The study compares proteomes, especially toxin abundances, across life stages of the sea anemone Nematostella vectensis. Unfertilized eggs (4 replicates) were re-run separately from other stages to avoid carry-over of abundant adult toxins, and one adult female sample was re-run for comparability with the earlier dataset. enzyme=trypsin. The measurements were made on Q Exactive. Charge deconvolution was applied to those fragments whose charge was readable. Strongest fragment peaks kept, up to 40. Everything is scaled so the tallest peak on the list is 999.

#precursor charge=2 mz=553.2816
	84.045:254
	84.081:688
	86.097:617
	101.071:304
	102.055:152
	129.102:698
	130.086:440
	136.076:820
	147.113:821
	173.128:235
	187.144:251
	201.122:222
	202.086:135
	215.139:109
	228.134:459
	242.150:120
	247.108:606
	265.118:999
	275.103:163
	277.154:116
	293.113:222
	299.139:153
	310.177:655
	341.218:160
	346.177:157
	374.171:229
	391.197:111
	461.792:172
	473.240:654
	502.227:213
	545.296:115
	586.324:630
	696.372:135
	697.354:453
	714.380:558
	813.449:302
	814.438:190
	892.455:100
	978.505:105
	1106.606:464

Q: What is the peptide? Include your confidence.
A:
1) EYVQIYYK	0.99

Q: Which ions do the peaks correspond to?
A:
- imm E-18, 84.045
- imm K-17, 84.081
- imm L/I, 86.097
- imm Q, 101.071
- a1, 102.055
- y1-18, 129.102
- y1-17, 130.086
- imm Y, 136.076
- y1, 147.113
- int. VQ, 228.134
- int. QI, 242.150
- a2, 265.118
- b2-18, 275.103
- int. IY, 277.154
- b2, 293.113
- y2, 310.177
- int. VQI, 341.218
- b3-18, 374.171
- int. YVQ, 391.197
- y3, 473.240
- b4-18, 502.227
- y4, 586.324
- y5-17, 697.354
- y5, 714.380
- y6, 813.449